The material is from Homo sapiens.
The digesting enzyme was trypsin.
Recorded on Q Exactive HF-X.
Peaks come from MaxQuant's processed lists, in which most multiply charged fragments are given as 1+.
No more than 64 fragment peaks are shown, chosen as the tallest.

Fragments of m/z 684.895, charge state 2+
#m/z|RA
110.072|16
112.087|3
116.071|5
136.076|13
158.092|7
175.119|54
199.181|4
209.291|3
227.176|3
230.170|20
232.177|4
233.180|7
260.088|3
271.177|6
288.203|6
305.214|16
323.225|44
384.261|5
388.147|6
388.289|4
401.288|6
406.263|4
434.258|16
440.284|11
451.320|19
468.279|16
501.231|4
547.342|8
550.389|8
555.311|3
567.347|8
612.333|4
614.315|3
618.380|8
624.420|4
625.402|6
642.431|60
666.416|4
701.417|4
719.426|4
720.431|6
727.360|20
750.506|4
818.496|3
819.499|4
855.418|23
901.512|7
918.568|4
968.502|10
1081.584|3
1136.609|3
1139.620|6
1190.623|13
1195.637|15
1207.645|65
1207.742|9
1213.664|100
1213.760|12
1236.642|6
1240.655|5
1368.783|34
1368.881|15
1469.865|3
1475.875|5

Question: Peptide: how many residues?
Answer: Length: 9 residues.

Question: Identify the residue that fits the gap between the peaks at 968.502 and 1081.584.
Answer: The two peaks differ by 113.082; this matches leucine or isoleucine (L/I), residue mass 113.084.

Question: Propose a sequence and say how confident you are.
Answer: (tmtpro)-YSGDQILIR
Confidence: 99%

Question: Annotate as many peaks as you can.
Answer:
112.09 R-NH3 immonium
136.08 Y immonium
158.09 y1-NH3
175.12 y1
260.09 int SGD
271.18 y2-NH3
288.20 y2
305.21 whole tag
384.26 y3-NH3
388.15 int SGDQ
401.29 y3
440.28 a1
468.28 b1
555.31 b2
612.33 b3
625.40 y5-NH3
642.43 y5
727.36 b4
855.42 b5
901.51 y8
968.50 b6
1081.58 b7
1368.78 precursor

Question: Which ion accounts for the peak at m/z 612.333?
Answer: The ion at m/z 612.333 is b3, corresponding to the first 3 residues (YSG), charge 1+.

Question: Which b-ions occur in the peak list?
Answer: b1, b2, b3, b4, b5, b6 and b7.

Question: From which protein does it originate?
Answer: Translocation protein SEC63 homolog (SEC63, Q9UGP8), residues 218 to 226.

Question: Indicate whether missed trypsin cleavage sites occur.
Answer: Missed cleavages: none.